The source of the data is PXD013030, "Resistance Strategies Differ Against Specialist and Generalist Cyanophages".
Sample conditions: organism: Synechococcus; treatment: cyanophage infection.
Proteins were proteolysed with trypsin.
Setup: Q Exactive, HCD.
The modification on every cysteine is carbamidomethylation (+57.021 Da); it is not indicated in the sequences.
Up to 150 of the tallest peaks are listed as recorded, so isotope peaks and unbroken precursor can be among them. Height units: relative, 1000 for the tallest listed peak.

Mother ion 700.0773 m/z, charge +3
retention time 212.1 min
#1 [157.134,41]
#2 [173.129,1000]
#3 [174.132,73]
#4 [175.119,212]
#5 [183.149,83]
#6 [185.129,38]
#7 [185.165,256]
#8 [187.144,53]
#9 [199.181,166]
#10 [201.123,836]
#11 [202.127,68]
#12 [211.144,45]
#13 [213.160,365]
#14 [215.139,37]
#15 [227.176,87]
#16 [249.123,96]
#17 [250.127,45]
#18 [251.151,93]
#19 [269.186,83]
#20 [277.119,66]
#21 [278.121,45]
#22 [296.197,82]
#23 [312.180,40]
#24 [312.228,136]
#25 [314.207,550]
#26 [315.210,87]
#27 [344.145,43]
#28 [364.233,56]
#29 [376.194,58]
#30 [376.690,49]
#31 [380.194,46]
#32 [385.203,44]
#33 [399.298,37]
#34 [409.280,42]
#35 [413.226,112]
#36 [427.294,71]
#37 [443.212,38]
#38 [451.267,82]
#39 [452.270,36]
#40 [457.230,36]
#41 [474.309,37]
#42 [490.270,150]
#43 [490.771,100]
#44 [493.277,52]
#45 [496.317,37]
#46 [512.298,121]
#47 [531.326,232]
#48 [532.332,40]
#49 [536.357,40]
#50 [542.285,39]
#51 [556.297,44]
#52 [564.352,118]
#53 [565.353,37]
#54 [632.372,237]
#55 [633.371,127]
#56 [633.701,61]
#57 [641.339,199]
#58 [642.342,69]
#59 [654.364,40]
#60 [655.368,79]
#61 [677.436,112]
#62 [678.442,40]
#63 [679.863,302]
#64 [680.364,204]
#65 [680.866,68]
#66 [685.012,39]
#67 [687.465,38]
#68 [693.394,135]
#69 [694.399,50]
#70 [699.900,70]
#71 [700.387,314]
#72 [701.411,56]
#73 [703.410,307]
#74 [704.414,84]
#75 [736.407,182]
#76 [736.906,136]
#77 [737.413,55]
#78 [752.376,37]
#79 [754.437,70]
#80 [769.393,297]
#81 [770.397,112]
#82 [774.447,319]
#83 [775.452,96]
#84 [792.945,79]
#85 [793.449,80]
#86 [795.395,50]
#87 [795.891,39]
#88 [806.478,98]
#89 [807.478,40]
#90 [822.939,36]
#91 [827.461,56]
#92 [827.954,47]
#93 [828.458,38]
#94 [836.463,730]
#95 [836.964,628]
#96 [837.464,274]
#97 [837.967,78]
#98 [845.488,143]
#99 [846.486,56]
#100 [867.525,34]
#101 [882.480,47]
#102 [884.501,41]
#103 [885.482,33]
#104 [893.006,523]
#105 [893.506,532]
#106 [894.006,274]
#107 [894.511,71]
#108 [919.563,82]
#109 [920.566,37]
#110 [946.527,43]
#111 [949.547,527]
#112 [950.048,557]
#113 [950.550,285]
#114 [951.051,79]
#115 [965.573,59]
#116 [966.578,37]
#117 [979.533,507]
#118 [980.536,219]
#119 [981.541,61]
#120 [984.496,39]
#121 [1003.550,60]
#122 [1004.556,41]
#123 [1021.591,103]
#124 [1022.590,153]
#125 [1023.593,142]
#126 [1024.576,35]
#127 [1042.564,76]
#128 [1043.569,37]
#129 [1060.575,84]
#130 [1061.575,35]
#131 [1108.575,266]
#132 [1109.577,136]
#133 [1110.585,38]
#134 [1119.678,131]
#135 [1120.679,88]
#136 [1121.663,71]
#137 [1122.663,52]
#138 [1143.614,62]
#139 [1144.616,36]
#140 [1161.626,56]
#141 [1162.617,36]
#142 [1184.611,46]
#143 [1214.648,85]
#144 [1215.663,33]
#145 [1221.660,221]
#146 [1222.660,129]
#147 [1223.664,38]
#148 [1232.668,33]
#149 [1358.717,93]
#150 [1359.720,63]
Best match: SLLISILHLEPIQEVTHR - highly likely, 90%
Calculated mass: 2097.1946 Da
Share of listed intensity explained: 68%
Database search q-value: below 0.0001
Measured neutral mass: 2097.210 Da
Ion assignments:
  175.119 y(1)
  312.180 y(2)
  413.226 y(3)
  512.298 y(4)
  641.339 y(5)
  769.393 y(6)
  385.203 y(6)++
  882.480 y(7)
  979.533 y(8)
  490.270 y(8)++
  1108.575 y(9)
  1221.660 y(10)
  1358.717 y(11)
  679.863 y(11)++
  736.407 y(12)++
  792.945 y(13)++
  836.463 y(14)++
  893.006 y(15)++
  949.547 y(16)++
  633.371 y(16)+++
  201.123 b(2)
  314.207 b(3)
  427.294 b(4)
  1119.678 b(10)
  752.376 y(6)-NH3
  376.194 y(6)-H2O++
  376.690 y(6)-NH3++
  827.461 y(14)-H2O++
  296.197 b(3)-H2O
  409.280 b(4)-H2O
  496.317 b(5)-H2O
  173.129 a(2)
  399.298 a(4)
  183.149 int. PI-CO
  199.181 int. LL-CO
  211.144 int. PI
  227.176 int. LL
  251.151 int. LH
  364.233 int. ILH
  380.194 int. HLE
  451.267 int. SILH
  493.277 int. LHLE
  174.132 a(2) iso1
  202.127 b(2) iso1
  315.210 b(3) iso1
  452.270 int. SILH iso1
  490.771 y(8)++ iso1
  633.701 y(16)+++ iso1
  642.342 y(5) iso1
  680.364 y(11)++ iso1
  680.866 y(11)++ iso2
  736.906 y(12)++ iso1
  737.413 y(12)++ iso2
  770.397 y(6) iso1
  793.449 y(13)++ iso1
  836.964 y(14)++ iso1
  837.464 y(14)++ iso2
  837.967 y(14)++ iso3
  893.506 y(15)++ iso1
  894.006 y(15)++ iso2
  894.511 y(15)++ iso3
  950.048 y(16)++ iso1
  950.550 y(16)++ iso2
  951.051 y(16)++ iso3
  980.536 y(8) iso1
  981.541 y(8) iso2
  1109.577 y(9) iso1
  1110.585 y(9) iso2
  1120.679 b(10) iso1
  1222.660 y(10) iso1
  1223.664 y(10) iso2
  1359.720 y(11) iso1